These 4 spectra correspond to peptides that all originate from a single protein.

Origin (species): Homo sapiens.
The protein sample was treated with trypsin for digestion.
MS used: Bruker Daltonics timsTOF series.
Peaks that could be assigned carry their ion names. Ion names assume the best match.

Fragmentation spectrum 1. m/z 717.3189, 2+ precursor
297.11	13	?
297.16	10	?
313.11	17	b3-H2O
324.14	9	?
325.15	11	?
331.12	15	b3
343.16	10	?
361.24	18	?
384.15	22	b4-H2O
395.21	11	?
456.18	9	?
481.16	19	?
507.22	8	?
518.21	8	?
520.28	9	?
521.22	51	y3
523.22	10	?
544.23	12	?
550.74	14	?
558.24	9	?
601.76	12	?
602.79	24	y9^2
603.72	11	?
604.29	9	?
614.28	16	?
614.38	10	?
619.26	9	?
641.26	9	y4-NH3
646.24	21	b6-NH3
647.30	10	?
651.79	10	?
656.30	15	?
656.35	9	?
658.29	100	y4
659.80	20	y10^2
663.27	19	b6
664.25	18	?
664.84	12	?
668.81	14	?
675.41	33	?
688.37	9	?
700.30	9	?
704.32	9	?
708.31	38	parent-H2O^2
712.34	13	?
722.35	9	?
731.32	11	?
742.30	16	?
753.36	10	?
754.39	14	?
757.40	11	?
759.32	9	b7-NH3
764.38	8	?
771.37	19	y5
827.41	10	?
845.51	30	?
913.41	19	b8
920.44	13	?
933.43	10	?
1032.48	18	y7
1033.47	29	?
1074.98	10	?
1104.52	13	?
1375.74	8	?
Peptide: DNTANFLHWC(cam)R
Confidence in the match: 99%
Other contenders: none

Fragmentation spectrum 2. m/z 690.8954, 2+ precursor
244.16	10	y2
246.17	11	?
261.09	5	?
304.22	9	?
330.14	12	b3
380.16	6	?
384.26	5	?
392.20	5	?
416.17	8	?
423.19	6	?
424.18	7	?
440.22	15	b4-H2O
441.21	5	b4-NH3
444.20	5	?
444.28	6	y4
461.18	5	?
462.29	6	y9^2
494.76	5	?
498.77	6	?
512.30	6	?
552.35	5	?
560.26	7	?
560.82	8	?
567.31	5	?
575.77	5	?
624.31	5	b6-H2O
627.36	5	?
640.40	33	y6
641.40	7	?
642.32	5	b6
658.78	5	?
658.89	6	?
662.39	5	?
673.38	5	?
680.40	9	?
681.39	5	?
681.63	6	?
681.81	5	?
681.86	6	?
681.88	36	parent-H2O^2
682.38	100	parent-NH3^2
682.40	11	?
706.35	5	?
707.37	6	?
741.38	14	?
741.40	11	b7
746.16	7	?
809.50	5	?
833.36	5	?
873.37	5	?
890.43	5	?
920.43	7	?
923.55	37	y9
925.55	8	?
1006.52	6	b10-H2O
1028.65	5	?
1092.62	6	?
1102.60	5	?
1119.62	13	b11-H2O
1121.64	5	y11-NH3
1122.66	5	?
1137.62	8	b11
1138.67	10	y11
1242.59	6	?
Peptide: QNSKPSVPVSIPK
Confidence in the match: 99%
Other contenders: none

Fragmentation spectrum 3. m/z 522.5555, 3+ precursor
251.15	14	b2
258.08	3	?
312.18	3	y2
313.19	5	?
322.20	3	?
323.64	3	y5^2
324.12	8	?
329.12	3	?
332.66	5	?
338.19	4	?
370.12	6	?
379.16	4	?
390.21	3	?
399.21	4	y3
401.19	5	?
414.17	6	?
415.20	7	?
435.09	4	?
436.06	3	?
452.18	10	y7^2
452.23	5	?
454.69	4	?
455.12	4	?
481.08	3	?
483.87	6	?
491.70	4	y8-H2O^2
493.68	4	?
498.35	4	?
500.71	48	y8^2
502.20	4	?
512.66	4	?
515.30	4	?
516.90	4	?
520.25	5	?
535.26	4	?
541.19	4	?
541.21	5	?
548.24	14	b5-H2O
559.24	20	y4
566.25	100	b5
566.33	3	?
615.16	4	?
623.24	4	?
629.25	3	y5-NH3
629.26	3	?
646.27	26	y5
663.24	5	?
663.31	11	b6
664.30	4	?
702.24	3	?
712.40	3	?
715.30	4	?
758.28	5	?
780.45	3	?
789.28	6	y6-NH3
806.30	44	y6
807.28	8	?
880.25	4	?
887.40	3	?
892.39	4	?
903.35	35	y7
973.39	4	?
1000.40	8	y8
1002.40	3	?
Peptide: HIAEDPPC(cam)SC(cam)SHR
Confidence in the match: 99%
Other contenders: none

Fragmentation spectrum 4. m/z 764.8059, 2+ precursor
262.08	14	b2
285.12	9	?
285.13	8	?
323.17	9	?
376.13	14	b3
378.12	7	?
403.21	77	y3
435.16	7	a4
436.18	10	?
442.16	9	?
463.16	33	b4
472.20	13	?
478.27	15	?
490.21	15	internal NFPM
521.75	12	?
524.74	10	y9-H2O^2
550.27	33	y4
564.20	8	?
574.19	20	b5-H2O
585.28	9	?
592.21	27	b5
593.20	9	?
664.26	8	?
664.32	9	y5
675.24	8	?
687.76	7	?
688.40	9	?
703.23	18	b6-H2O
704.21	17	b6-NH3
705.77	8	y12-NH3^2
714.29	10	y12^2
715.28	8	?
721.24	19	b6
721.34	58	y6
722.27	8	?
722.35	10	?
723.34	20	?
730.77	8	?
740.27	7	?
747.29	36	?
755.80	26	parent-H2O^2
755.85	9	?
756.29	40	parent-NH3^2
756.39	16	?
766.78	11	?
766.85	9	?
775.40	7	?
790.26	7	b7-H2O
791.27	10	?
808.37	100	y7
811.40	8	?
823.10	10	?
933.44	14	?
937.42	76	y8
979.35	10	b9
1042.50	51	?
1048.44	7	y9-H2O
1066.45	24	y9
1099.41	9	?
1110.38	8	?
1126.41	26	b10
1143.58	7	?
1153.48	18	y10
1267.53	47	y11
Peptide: TC(cam)NSEESGNFPMR
Confidence in the match: 99%
Other contenders: none

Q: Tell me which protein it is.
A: GAS2-like protein 3 (GAS2L3, Q86XJ1).

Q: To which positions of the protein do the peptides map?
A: TCNSEESGNFPMR (94-106), DNTANFLHWCR (123-133), HIAEDPPCSCSHR (219-231), QNSKPSVPVSIPK (329-341).

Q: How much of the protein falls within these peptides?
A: In residues: 50 of 694, or 7%.